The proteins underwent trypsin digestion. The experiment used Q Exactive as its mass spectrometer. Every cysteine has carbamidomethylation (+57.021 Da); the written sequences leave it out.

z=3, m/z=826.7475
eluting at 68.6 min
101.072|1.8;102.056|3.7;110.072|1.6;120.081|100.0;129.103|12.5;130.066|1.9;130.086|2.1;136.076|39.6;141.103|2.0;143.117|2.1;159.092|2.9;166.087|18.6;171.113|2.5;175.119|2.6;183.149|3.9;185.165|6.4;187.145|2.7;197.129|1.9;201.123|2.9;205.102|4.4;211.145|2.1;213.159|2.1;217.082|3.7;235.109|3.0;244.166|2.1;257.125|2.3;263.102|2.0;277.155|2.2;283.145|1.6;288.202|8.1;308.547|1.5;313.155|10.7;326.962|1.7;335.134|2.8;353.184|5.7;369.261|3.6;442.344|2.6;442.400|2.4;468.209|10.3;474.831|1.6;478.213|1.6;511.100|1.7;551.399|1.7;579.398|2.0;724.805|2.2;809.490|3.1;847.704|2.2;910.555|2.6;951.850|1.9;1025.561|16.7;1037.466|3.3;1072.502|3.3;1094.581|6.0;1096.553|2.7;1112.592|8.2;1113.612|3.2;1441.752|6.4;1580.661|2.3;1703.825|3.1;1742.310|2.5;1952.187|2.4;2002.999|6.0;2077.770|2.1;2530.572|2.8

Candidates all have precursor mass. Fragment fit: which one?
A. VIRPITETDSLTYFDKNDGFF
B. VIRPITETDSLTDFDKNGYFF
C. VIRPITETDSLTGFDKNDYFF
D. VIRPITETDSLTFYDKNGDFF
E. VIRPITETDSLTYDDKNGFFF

Candidate B, VIRPITETDSLTDFDKNGYFF.

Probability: 99%
Identified fragments:
- imm. E, 102.056
- imm. F, 120.081
- imm. Y, 136.076
- y1, 166.087
- PI-CO internal, 183.149
- a2, 185.165
- SL internal, 201.123
- PI internal, 211.145
- b2, 213.159
- TD internal, 217.082
- DF-CO internal, 235.109
- DF internal, 263.102
- y2, 313.155
- NGY internal, 335.134
- b3, 369.261
- a5, 551.399
- b5, 579.398
- b7, 809.490
- b9, 1025.561
- y8, 1037.466
- b10-H2O, 1094.581
- b10, 1112.592
- b13, 1441.752
- b15, 1703.825
- b18, 2002.999